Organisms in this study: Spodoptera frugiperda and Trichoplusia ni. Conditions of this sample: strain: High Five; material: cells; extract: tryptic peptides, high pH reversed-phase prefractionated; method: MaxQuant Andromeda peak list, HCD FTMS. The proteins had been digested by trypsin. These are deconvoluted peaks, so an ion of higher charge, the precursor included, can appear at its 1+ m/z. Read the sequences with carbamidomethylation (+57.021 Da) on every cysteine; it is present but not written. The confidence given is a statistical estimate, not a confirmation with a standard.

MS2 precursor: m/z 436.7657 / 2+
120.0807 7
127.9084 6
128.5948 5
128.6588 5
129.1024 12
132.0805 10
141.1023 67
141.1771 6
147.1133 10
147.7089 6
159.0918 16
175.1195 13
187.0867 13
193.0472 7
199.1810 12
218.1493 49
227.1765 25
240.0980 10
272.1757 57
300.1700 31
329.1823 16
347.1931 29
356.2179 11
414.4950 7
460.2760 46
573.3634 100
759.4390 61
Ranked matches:
1. LWLLEAK	near certain
PTMs: none
Theoretical neutral mass: 871.5167 Da
Explained intensity: 74%
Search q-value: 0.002
Ion assignments:
y1: 147.1133
y2: 218.1493
y3: 347.1931
y4: 460.2760
y5: 573.3634
y6: 759.4390
b2: 300.1700
y1-H2O: 129.1024
y3-H2O: 329.1823
a2: 272.1757
int LL-CO: 199.1810
int LL: 227.1765
int LLE: 356.2179
immonium W: 159.0918